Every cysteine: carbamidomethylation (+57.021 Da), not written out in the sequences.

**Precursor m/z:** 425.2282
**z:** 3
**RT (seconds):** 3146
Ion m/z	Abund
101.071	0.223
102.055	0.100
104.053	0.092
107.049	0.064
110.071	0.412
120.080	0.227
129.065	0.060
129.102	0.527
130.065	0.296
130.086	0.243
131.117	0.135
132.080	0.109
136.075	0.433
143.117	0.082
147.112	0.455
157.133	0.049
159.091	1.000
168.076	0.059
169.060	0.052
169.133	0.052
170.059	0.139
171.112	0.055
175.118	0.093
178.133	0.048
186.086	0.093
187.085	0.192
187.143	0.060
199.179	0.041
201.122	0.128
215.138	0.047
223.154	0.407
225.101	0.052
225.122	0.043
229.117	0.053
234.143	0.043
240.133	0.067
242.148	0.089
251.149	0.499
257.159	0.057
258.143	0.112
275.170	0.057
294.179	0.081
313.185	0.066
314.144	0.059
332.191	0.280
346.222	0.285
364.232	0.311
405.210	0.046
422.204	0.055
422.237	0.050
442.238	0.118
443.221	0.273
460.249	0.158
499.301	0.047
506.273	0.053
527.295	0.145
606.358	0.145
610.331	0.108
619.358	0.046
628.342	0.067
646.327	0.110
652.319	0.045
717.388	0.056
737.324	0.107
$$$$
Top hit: HIIYTWQGQK
Probability correct: 0.99
Modifications: none
Chemical formula: C60H88N16O15
Calculated monoisotopic mass: 1272.6615 Da
Mass error: +1.0 ppm
Cleavages seen: 8 of 9
Protein: Scinderin like a (scinla, A0A671V506)
Position in protein: 431-440
Organism: Sparus aurata
Precursor neutral mass: 1272.663 Da
Peaks accounted for: 101.071 -> immonium Q; 110.071 -> immonium H; 129.102 -> y1-H2O; 130.086 -> y1-NH3; 136.075 -> immonium Y; 147.112 -> y1; 159.091 -> immonium W; 186.086 -> internal QG; 223.154 -> a2; 251.149 -> b2; 257.159 -> y2-H2O; 258.143 -> y2-NH3; 275.170 -> y2; 314.144 -> internal QGQ; 332.191 -> y3; 346.222 -> b3-H2O; 364.232 -> b3; 442.238 -> y4-H2O; 443.221 -> y4-NH3; 460.249 -> y4; 499.301 -> a4; 527.295 -> b4; 610.331 -> b5-H2O; 628.342 -> b5; 646.327 -> y5

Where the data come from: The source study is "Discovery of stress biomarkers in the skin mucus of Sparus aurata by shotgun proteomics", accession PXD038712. Sample source (organism): Sparus aurata. Experimental condition: material: skin mucus; treatment: hypoxia. The proteins were cleaved with trypsin. Acquisition was done on Q Exactive.